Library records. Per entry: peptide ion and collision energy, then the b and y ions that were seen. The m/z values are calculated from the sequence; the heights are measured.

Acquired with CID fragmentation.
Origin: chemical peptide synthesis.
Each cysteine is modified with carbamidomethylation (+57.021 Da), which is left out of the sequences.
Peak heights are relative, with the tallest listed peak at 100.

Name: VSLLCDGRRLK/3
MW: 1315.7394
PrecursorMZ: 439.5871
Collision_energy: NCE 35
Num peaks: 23
147.113 1 y1
187.108 11 b2
260.197 1 y2
286.703 1 y4^2
300.192 1 b3
315.214 14 y5^2
372.727 1 y6^2
413.276 1 b4
416.298 1 y3
451.232 1 b8^2
452.743 10 y7^2
509.285 26 y8^2
529.282 1 b9^2
565.827 100 y9^2
572.399 1 y4
573.307 1 b5
585.824 1 b10^2
609.343 64 y10^2
629.421 1 y5
688.333 2 b6
744.448 1 y6
745.355 1 b7
901.456 1 b8

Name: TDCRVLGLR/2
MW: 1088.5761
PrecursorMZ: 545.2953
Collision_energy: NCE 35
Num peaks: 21
229.658 2 y4^2
267.110 2 b4^2
279.192 1 y5^2
288.203 1 y2
316.645 1 b5^2
345.224 1 y3
373.187 1 b6^2
377.113 2 b3
401.697 3 b7^2
458.239 79 b8^2
458.309 79 y4
494.771 12 y8^2
533.214 24 b4
557.377 100 y5
632.282 16 b5
713.478 2 y6
745.366 36 b6
802.388 34 b7
873.509 1 y7
915.472 96 b8
988.536 1 y8

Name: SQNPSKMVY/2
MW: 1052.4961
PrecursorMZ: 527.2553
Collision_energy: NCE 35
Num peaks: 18
182.081 38 y1
216.098 17 b2
281.150 7 y2
314.162 1 y5^2
330.141 5 b3
387.184 6 b7^2
412.190 5 y3
419.710 4 y7^2
436.718 85 b8^2
483.739 1 y8^2
514.226 3 b5
540.285 1 y4
627.317 1 y5
642.321 9 b6
724.370 22 y6
773.361 21 b7
838.413 27 y7
872.429 100 b8

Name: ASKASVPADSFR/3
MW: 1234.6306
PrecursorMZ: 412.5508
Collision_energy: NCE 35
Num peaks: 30
144.089 1 b3^2
159.076 1 b2
175.119 1 y1
205.113 1 y3^2
223.124 1 b5^2
262.627 2 y4^2
272.658 4 b6^2
287.171 1 b3
298.145 1 y5^2
321.184 9 b7^2
322.187 1 y2
346.672 100 y6^2
356.703 11 b8^2
358.208 1 b4
396.206 2 y7^2
409.219 1 y3
439.722 1 y8^2
445.241 1 b5
457.733 1 b10^2
475.241 1 y9^2
524.246 11 y4
531.267 1 b11^2
539.288 2 y10^2
544.309 37 b6
582.804 1 y11^2
595.283 6 y5
641.362 1 b7
692.336 5 y6
712.399 1 b8
791.405 1 y7

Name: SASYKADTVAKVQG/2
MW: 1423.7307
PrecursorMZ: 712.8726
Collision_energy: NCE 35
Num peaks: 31
204.098 2 y2
246.108 2 b3
303.166 11 y3
362.169 1 b7^2
409.172 3 b4
409.224 3 y8^2
431.261 18 y4
462.227 3 b9^2
502.298 28 y5
508.790 6 y10^2
537.267 9 b5
561.793 9 b11^2
590.322 13 y11^2
601.367 9 y6
608.304 19 b6
611.327 55 b12^2
633.838 37 y12^2
669.357 12 y13^2
675.357 100 b13^2
702.414 14 y7
723.331 18 b7
817.441 21 y8
824.378 8 b8
888.479 43 y9
923.447 39 b9
994.484 49 b10
1016.573 14 y10
1122.579 44 b11
1179.637 1 y11
1221.647 46 b12
1266.669 1 y12

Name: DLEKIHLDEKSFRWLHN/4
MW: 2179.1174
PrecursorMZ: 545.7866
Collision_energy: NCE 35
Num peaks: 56
192.106 1 y3^2
229.118 9 b2
242.466 2 y5^3
246.138 1 b6^3
270.120 4 y2
285.145 1 y4^2
291.489 1 y6^3
300.174 3 b5^2
322.175 1 b8^3
358.161 3 b3
363.196 1 y5^2
363.198 1 y8^3
365.189 1 b9^3
368.703 7 b6^2
383.204 2 y3
406.212 6 y9^3
407.887 2 b10^3
425.245 7 b7^2
436.730 3 y6^2
436.898 3 b11^3
444.555 7 y10^3
480.246 10 y7^2
482.249 31 y11^3
482.759 31 b8^2
486.256 4 b4
565.630 9 y13^3
569.283 2 y4
599.340 4 b5
599.981 14 b14^3
608.329 41 y14^3
608.815 41 y9^2
611.327 4 b10^2
637.676 12 b15^3
651.343 100 y15^3
654.843 3 b11^2
666.328 26 y10^2
689.037 13 y16^3
722.870 20 y11^2
725.384 10 y5
728.378 1 b12^2
736.399 17 b6
791.400 12 y12^2
806.428 2 b13^2
847.942 7 y13^2
849.483 4 b7
872.453 1 y6
899.468 1 b14^2
956.010 3 b15^2
959.485 6 y7
964.510 5 b8
976.510 1 y15^2
1024.539 1 b16^2
1087.580 1 y8
1093.552 1 b9
1216.622 1 y9
1331.649 1 y10